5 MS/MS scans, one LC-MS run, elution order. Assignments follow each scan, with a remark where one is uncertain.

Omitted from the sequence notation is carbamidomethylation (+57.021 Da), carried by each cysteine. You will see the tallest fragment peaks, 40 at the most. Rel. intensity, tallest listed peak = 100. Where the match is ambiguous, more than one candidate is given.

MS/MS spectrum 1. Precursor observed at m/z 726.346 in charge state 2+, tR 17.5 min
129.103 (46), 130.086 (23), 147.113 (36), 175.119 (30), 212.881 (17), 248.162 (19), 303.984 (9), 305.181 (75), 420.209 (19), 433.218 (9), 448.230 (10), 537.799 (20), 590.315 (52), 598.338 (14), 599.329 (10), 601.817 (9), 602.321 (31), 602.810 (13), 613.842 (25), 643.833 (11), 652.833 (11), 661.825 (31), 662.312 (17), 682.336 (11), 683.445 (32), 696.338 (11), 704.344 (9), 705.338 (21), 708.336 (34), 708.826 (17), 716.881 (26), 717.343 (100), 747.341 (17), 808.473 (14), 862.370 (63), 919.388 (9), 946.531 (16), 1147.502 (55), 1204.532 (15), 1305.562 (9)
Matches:
- EFRGQEN[Deamidated]GLDGTK	99%
Formula: C60H94N18O24 | Intensity explained: 60% | Taxon: Homo sapiens
Fragment ions: p-H2O²⁺ at 717.343; y3 at 305.181; b7 at 862.370; b10 at 1147.502; y6 at 590.315; y1-H2O at 129.103; y1 at 147.113; y12²⁺ at 661.825; y1-NH3 at 130.086; y7 at 705.338; y4 at 420.209; y2 at 248.162; b6 at 747.341; b11 at 1204.532; b8 at 919.388; b12 at 1305.562; b3 at 433.218

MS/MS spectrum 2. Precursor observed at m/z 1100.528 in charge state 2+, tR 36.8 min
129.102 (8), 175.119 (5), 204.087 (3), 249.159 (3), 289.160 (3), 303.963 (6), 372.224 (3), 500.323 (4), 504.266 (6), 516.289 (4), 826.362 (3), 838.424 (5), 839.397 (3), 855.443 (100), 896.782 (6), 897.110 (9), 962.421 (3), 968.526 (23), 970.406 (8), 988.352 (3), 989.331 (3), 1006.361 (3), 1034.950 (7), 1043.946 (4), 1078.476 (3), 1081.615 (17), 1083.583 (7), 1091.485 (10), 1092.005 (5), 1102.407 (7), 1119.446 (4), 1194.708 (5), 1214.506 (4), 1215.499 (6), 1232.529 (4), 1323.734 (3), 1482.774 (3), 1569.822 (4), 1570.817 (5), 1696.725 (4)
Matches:
- NTNDAN[Deamidated]SCQIIIPQNQVNR	35%
- NTN[Deamidated]DANSCQIIIPQNQVNR	35%
- N[Deamidated]TNDANSCQIIIPQNQVNR	25%
Fragment ions under the best match: y7 at 855.443; y8 at 968.526; y9 at 1081.615; b10-NH3 at 1102.407; b11-NH3 at 1215.499; y7-NH3 at 838.424; y13 iso1 at 1570.817; y10 at 1194.708; p-NH3²⁺ at 1092.005; y1 at 175.119; y13 at 1569.822; b11 at 1232.529; b10 at 1119.446; y4 at 516.289; b11-H2O at 1214.506; y12 at 1482.774; b9 at 1006.361; b9-NH3 at 989.331; y2 at 289.160; b9-H2O at 988.352

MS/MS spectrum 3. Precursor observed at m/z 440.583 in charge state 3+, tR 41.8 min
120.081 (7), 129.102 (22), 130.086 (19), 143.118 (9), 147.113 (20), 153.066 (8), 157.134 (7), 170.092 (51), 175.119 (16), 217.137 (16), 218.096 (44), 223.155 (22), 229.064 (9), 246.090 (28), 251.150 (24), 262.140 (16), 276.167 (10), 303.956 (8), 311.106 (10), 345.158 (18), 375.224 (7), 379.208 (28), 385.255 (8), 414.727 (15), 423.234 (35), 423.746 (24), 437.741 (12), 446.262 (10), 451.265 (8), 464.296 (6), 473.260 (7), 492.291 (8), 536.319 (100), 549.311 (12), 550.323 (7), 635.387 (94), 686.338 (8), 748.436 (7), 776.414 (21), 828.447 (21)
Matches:
- HLAGLGLT[Dehydrated]EAIDK	60%
- HLAGLGLTE[Dehydrated]AIDK	25%
Taxon: Homo sapiens
Fragment ions under the best match: b4 at 379.208; b2 at 251.150; y1-H2O at 129.102; a2 at 223.155; y8 at 828.447; y1 at 147.113; y1-NH3 at 130.086; y2 at 262.140; y8²⁺ at 414.727; b6 at 549.311; b9²⁺ at 437.741; y4 at 446.262; b5 at 492.291; b10²⁺ at 473.260; y3 at 375.224; a5 at 464.296

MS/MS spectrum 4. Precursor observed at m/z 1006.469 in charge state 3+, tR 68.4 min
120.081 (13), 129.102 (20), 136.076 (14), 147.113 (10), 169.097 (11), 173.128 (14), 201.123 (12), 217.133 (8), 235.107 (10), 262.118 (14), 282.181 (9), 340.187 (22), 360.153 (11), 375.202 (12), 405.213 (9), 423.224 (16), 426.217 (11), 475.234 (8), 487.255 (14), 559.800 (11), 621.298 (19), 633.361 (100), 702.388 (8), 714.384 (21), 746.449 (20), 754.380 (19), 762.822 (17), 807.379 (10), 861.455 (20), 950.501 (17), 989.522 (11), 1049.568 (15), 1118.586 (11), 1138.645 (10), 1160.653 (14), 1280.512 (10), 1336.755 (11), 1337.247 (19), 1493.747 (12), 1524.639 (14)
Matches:
- SFIKDYPVVSIEDPFDQDDWGAW[Dioxidation]QK	35%
Fragment ions: y1-H2O at 129.102; b6 at 754.380; y5 at 621.298; b8 at 950.501; y12²⁺ at 762.822; b9 at 1049.568; imm Y at 136.076; y12 at 1524.639; imm F at 120.081; b13 at 1493.747; int DPF at 360.153; b7²⁺ at 426.217; b10-H2O²⁺ at 559.800; b10-H2O at 1118.586; y6 at 807.379; y1 at 147.113; y10 at 1280.512; b2 at 235.107

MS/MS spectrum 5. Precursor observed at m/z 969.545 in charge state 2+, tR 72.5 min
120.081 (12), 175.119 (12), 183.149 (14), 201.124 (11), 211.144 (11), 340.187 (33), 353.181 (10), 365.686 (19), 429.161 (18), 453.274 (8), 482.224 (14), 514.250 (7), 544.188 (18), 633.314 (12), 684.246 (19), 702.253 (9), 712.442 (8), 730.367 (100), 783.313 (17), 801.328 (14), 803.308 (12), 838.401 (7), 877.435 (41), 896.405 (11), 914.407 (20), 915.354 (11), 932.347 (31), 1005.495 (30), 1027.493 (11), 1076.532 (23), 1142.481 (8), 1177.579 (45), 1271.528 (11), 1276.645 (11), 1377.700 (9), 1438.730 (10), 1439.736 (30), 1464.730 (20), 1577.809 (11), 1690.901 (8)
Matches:
- ELQELNE[Dehydrated]LFKPVVAAQK	10%
- TVYNLNDKQIVKLFSR	10%
- E[Dehydrated]LQELNELFKPVVAAQK	10%
- ELQE[Dehydrated]LNELFKPVVAAQK	5%
Fragment ions under the best match: b4-H2O at 482.224; imm F at 120.081; b3-H2O at 353.181; y7 at 712.442; b7 at 838.401

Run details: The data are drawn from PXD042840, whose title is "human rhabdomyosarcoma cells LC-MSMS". The biological source of the sample is Homo sapiens. Recorded for this sample: strain: RD cell line; EV-A71 strain H; material: cells; medium: DMEM with 2% FBS; treatment: EV-A71 infection + vehicle (PBS); dose: MOI 0.01; time: 24 h. Proteins were cut into peptides with trypsin. Setup: Q Exactive HF, HCD.